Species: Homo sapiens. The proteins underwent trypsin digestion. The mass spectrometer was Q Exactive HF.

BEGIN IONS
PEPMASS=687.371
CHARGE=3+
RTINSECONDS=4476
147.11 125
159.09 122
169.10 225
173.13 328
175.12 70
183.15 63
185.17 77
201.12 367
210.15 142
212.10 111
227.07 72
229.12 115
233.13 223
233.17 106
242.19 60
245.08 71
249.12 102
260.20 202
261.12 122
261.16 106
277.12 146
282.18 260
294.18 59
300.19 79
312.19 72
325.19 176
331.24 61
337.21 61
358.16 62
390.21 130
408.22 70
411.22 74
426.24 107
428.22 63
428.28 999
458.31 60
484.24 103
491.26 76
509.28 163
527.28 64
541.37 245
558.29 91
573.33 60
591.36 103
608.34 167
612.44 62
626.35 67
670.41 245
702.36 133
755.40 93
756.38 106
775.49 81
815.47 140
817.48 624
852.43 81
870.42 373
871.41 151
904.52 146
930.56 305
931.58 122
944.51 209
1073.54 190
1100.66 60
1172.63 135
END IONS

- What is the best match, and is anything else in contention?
  - NPLTTVEDPYLFELPALK: almost certain

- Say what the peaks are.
  y4 428.28
y7 817.48
b8 870.42
internal-TV 201.12
internal-TV-28 173.13
y8 930.56
internal-LPA 282.18
y5 541.37
y6 670.41
internal-PA 169.10
internal-PY-28 233.13
y2 260.20
b3 325.19
b6-18 608.34
b5-18 509.28
y1 147.11
internal-PY 261.12
internal-VE 229.12
b2 212.10
b4 426.24
internal-LF 261.16
internal-LF-28 233.17
b7 755.40
internal-ELPA 411.22
internal-ED-18 227.07
internal-ED 245.08
b4-18 408.22
b6 626.35
b5 527.28
y3 331.24
y2-18 242.19

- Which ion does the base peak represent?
  m/z 428.28 is y4: the last 4 residues (PALK), charge 1+.

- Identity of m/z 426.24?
  m/z 426.24 is identified as b4, representing the first 4 residues (NPLT), charge 1+.

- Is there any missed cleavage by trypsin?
  No.

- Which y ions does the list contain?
  y1, y2, y3, y4, y5, y6, y7 and y8.